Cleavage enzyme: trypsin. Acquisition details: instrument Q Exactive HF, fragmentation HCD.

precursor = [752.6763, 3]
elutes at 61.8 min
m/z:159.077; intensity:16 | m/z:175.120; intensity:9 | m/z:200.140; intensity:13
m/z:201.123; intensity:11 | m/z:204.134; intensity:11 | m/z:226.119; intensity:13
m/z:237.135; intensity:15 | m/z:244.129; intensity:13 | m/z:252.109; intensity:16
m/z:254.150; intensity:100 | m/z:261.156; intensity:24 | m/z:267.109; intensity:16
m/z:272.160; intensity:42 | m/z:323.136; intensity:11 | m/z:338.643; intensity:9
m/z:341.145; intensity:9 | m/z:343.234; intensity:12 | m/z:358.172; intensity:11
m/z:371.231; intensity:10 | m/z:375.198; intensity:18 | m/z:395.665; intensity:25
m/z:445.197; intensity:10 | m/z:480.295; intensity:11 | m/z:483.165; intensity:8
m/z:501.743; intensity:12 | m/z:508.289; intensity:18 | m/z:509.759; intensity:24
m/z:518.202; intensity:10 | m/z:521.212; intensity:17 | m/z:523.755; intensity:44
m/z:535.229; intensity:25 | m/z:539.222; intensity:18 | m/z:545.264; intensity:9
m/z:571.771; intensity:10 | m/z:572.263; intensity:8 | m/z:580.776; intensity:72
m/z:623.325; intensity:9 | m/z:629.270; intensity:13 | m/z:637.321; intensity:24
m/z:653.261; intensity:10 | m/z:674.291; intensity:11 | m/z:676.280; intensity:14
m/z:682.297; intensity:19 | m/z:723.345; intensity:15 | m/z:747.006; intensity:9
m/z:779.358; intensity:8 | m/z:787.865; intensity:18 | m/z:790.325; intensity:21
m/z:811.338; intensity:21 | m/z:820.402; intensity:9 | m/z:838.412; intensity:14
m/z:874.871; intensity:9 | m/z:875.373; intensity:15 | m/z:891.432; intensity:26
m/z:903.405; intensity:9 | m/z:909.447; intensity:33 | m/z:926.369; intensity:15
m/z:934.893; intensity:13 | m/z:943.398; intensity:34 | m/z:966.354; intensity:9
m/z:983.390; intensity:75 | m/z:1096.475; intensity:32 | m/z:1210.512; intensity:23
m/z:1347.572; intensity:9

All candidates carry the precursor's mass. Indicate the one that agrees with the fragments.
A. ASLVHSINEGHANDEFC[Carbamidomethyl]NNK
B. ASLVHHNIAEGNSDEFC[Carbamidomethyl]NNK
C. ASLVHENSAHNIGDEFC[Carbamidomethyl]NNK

Candidate C: ASLVHENSAHNIGDEFC[Carbamidomethyl]NNK. Match counts for b and y ions: 15 for A, 14 for B and 23 for C.

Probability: 0.99
Assignments:
  159.077 b2
  201.123 internal SL
  237.135 internal VH
  244.129 y2-NH3
  252.109 internal HN
  254.150 b3-H2O
  261.156 y2
  267.109 internal HE
  272.160 b3
  343.234 a4
  358.172 y3-NH3
  371.231 b4
  375.198 y3
  480.295 a5
  508.289 b5
  518.202 y4-NH3
  523.755 b10++
  535.229 y4
  571.771 b11-H2O++
  572.263 b11-NH3++
  580.776 b11++
  674.291 y11++
  682.297 y5
  723.345 b14++
  747.006 precursor-NH3+++
  779.358 b15-NH3++
  787.865 b15++
  811.338 y6
  820.402 b8-H2O
  838.412 b8
  874.871 y15++
  875.373 y15++ isotope
  891.432 b9-H2O
  909.447 b9
  926.369 y7
  934.893 y16-NH3++
  943.398 y16++
  966.354 y8-NH3
  983.390 y8
  1096.475 y9
  1210.512 y10
  1347.572 y11